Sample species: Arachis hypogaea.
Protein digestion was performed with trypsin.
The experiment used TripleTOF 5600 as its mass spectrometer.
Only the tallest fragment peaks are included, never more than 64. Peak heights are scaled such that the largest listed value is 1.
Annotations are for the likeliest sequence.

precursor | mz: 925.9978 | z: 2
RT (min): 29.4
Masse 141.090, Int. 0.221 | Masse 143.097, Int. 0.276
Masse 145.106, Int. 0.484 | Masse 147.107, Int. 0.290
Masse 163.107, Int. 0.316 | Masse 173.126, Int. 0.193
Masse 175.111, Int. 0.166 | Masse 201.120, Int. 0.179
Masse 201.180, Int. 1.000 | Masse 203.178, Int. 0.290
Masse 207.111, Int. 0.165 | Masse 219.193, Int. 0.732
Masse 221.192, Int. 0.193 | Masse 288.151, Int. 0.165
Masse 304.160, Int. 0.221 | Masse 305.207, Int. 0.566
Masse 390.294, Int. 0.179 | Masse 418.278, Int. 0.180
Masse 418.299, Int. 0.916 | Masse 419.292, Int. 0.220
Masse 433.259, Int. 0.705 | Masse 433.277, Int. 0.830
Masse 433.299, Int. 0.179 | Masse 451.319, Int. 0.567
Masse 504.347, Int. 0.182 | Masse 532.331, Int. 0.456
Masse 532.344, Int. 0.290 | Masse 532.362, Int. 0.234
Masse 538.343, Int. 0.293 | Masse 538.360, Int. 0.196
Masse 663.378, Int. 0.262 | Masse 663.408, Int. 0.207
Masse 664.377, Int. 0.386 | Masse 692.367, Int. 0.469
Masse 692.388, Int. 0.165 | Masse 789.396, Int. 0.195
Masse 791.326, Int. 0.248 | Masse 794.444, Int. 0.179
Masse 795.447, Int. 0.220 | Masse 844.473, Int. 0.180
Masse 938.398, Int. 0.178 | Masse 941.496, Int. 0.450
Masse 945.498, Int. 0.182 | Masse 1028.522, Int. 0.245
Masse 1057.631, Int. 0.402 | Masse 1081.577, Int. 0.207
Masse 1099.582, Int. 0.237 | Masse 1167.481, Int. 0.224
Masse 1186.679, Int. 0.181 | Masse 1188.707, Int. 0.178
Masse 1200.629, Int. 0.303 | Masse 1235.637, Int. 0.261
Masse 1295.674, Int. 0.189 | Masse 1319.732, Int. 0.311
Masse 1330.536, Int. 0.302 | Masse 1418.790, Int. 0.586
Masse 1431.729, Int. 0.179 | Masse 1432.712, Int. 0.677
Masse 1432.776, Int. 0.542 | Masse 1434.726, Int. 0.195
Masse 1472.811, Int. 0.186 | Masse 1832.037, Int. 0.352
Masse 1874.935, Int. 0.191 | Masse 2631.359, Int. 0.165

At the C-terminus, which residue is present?
Lysine (K).

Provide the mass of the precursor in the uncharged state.
1849.981 Da; that is (m/z − 1.00728) times 2.

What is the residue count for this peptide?
Its length is 11 residues.

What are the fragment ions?
451.32 → y1 +K(+304.21)
538.34 → y2 +S
1057.63 → y7
1319.73 → y9 +MM
1418.79 → y10 +V
433.28 → b1 +(+304.21)-Q
532.34 → b2 +V
663.38 → b3 +M
941.50 → b5 +MF
1028.52 → b6 +S
1099.58 → b7 +A
1200.63 → b8 +T
1081.58 → b7-H2O
1295.67 → b9-H2O
504.35 → a2

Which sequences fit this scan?
  (+304.21)-QVMMFSATLSK(+304.21), probability 0.99

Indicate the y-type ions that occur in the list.
y1, y2, y7, y9 and y10.

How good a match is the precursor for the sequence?
Error -24.0 ppm vs. calculated m/z 926.0200.